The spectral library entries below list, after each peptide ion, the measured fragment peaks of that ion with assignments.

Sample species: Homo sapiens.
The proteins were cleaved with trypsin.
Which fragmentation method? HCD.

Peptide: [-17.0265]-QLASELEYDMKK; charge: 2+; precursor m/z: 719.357
125.490 30
129.103 261 y1-H2O
130.087 90 y1-NH3
131.082 94 int AS-CO
136.077 105 imm(Y)
141.067 49 int AS-H2O
147.114 183 y1
159.078 90 int AS
171.079 35
184.885 36
189.088 43 int SE-CO
197.130 212 a2
199.073 477 int SE-H2O
205.915 38
206.126 31
216.165 38
217.084 314 int SE
225.125 89 b2
260.145 67 int MK
268.168 97 a3
270.110 69
275.209 250 y2
284.011 197
296.163 271 b3
313.027 906
330.053 54
330.168 48 int SEL
336.159 86
355.200 112 a4
365.184 445 b4-H2O
376.150 63
383.195 293 b4
395.050 60
405.996 178
406.250 314 y3
408.144 58 int EYD
453.205 106
463.737 103 y7 2+
466.238 55
494.227 517 b5-H2O
502.428 59
512.238 291 b5
519.255 61 y8-H2O 2+
521.280 259 y4
528.261 70 y8 2+
552.277 61
571.779 283 y9 2+
572.276 396 y9 2+ M+1
598.306 51
607.301 219 y10 2+
607.793 94
625.325 86 b6
666.334 56 y5-H2O
684.344 525 y5
710.350 67 prec-H2O 2+
710.852 93 prec-H2O 2+ M+1
722.355 60
754.367 56 b7
759.914 54
813.386 802 y6
926.472 999 y7
1055.507 441 y8
1142.547 259 y9
1313.306 61
Est. probability: 99%

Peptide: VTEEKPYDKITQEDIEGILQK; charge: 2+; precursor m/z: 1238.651
129.103 999 y1-H2O
147.113 129 y1
173.130 132 a2
183.114 375 b2-H2O
201.125 279 b2
213.088 126 int TE-H2O
222.125 136
225.124 142
231.099 242 int TE
233.129 159
239.151 139
240.136 731
241.082 181 int EE-H2O
242.151 242 int LQ
257.162 216 y2-H2O
258.146 562 y2-NH3
259.093 269 int EE
275.173 252 y2
300.157 97 int IEG
312.157 484 b3-H2O
330.167 112 b3
353.220 132
360.142 351 int TEE
369.179 159
376.153 321 int PYD
388.258 577 y3
415.183 92 int DIEG
441.200 231 b4-H2O
459.212 492 b4
501.343 95 y4
504.250 257 int KPYD
558.366 689 y5
587.311 240 b5
599.325 136
617.334 97 int PYDKI
687.408 261 y6
700.370 101
800.492 369 y7
846.438 96
915.518 179 y8
945.480 92
945.996 102
962.451 386 b8
988.486 92 b17 2+
1009.543 170 y17 2+
1044.558 140 y9
1045.540 114
1090.523 141
1172.621 95 y10
1185.619 116 b10-H2O
1203.629 294 b10
1229.646 111 prec-H2O 2+
1230.143 223 prec-NH3 2+
1273.669 351 y11
1305.679 98
1332.649 93
1386.756 145 y12
1502.742 104
1514.851 252 y13
1676.806 94 b14
1872.984 112 y16-NH3
1890.011 475 y16
1919.916 137
2089.050 98 b18
Est. probability: 99%

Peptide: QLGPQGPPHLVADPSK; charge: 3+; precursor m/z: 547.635
110.072 27 imm(H)
115.088 22
127.087 144 int GP-CO
129.103 29 y1-H2O
130.087 35 y1-NH3
147.114 145 y1
155.082 146 int GP
172.109 59
196.147 64
197.130 210
214.156 270 a2
216.136 27 y2-H2O
224.140 49 b2-H2O
225.124 55 b2-NH3
226.120 43 int PQ
234.146 126 y2
234.281 27
242.151 65 b2
250.989 43
266.063 27
272.971 296
283.142 60 int GPQ
297.748 31
313.192 38 y3-H2O
331.200 999 y3
396.228 42 b4
406.956 61
433.738 163 y8 2+
447.735 196 b9-H2O 2+
454.976 151
464.898 39
464.961 175
465.956 65
482.270 37 y9 2+
486.944 142
495.946 44
496.940 40
504.276 120 b10-H2O 2+
507.266 41 b5-NH3
517.264 44 y5
530.795 56 y10 2+
531.299 58 y10 2+ M+1
541.632 75 prec-H2O 3+
541.965 196 prec-NH3 3+
559.306 184 y11 2+
563.295 66 b6-H2O
565.937 41
614.828 150 y12-NH3 2+
616.334 131 y6
646.845 293 b13-H2O 2+
673.389 41
700.383 128 y14 2+
700.877 172
701.366 41
729.414 162 y7
730.399 183
787.423 222
898.445 67
963.525 173 y9
964.544 44
1012.527 56
1060.599 50 y10
1069.561 50
1613.021 48
Est. probability: 99%

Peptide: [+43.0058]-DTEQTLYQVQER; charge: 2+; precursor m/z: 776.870
110.071 167
120.081 205
129.102 503
130.086 62
136.076 734 imm(Y)
147.113 240
158.091 54 y1-NH3
159.040 60 b1
173.128 51
175.119 514 y1
186.087 98
186.123 136
199.071 215
200.102 58
204.134 254
212.102 266 int QT-H2O
213.086 151 int TE-H2O
228.134 54 int QV
230.113 134 int QT
231.097 143 int TE
234.144 46
235.108 128
240.099 129 int EQ-H2O
242.077 382 b2-H2O
246.156 49
258.108 106 int EQ
260.086 186 b2
263.102 307
283.143 54
292.130 122 int YQ
304.161 126 y2
314.146 63
323.136 63
328.113 100
341.145 176 int TEQ-H2O
343.125 52
351.203 317
359.156 112 int TEQ
371.119 376 b3-H2O
389.130 142 b3
415.198 52
426.164 205
432.220 351 y3
442.192 64
496.250 62
514.270 141
531.289 332 y4
582.218 97
600.225 397 b5-H2O
601.221 95
618.242 61
642.328 114
649.330 59
659.346 506 y5
662.325 61
822.409 999 y6
935.493 445 y7
937.487 50
1036.544 589 y8
1146.591 51 y9-H2O
1147.571 52 y9-NH3
1148.578 56 y9-NH3 M+1
1164.591 241 y9
1165.610 139
Est. probability: 90%

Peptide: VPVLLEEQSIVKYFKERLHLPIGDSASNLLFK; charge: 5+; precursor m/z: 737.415
120.081 90 imm(F)
129.102 249 y1-H2O
130.086 85 y1-NH3
143.118 95
147.112 170 y1
169.133 852 a2
183.149 303 int LP-CO
185.164 164 int VL-CO
197.128 922 b2
199.180 162 int LL-CO
211.143 100 int LP
213.159 144 int VL
227.175 116 int LL
294.180 409 y2
296.196 227 b3
310.211 408 int PVL
315.165 134 int SNL
381.285 96 a4
383.190 143 int PIGD
407.264 224 y3
409.280 189 b4
423.295 132 int PVLL
520.347 137 y4
522.364 86 b5
581.835 98
605.846 134
606.097 192
606.348 177
622.335 87 y12-H2O 2+
627.369 95
630.865 132
631.342 346 y12 2+
634.389 250 y5
677.129 103
677.381 161
677.630 126
704.394 93 y6-NH3
721.422 999 y6
742.082 95
742.428 118
770.441 103 b19 3+
775.109 265
792.459 427 y7
799.452 119
808.130 226 b20 3+
847.971 85
870.493 87
879.491 365 y8
886.512 90
897.504 107
951.014 190
994.522 203 y9
1007.557 242
1033.528 117 y10-H2O
1051.539 805 y10
1054.564 128 y27 3+
1055.889 95
1064.098 228
1092.277 84
1113.634 162
1142.111 86
1164.623 107 y11
1198.659 84
1261.676 101 y12
Est. probability: 99%

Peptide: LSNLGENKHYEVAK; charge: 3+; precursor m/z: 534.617
125.463 33
129.102 38 y1-H2O
138.025 43
142.498 34
147.113 36 y1
149.046 43
167.056 92
173.129 280 a2
185.166 67
200.139 56 y2-H2O
201.124 256 b2
218.151 48 y2
221.085 63
223.106 47
225.044 91
226.044 41
239.096 431
241.094 103
248.088 94
288.136 113
295.104 92
296.106 111
315.166 77 b3
369.124 63
370.124 95
410.792 108
415.735 50
434.221 55
467.910 191 y12 3+
495.803 56
497.257 61 b9 2+
528.941 224 prec-NH3 3+
587.798 453 y10 2+
625.793 64
644.341 310 y11 2+
645.327 70
675.323 67
692.846 222 b12 2+
701.361 989 y12 2+
728.365 67 b7
736.358 93 y13-NH3 2+
744.879 999 y13 2+
750.374 91
854.392 179
Est. probability: 99%